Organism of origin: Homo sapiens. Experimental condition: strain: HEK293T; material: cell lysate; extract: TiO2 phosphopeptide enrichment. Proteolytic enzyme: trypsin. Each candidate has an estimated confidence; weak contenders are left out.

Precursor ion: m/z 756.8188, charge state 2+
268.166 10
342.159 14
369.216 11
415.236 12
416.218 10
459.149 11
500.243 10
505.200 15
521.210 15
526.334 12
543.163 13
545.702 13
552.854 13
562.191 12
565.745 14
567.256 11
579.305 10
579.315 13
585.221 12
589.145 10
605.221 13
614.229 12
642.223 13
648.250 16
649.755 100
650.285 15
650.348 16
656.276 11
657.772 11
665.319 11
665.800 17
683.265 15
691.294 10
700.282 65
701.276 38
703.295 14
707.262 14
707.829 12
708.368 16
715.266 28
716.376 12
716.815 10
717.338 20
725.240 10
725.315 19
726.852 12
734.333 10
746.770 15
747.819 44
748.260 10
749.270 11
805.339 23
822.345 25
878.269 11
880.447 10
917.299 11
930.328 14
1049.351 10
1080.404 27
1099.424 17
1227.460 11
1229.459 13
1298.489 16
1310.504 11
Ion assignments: {"579.315": "y5", "822.345": "y6 +Y(+79.97)", "1227.460": "y9 +EEM(+15.99)", "614.229": "y9++", "1298.489": "y10 +A", "649.755": "y10++", "700.282": "y11++ +T", "691.294": "b6", "1049.351": "b8 +Y(+79.97)D", "1080.404": "y8-H2O", "605.221": "y9-H2O++", "268.166": "b3-H2O", "707.829": "prec-H3PO4++", "747.819": "prec-H2O++"}
Hits:
1) ITAEEM(+15.99)Y(+79.97)DIFGK (confidence 0.99)
Calculated mass: 1511.6255 Da
Mass error: -1.6 ppm
Explained intensity: 35%
Cleavages seen: 6 of 11
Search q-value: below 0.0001
From protein: Splicing factor 3B subunit 6 (SF3B6, Q9Y3B4)
Protein's organism: Homo sapiens
Measured neutral mass: 1511.623 Da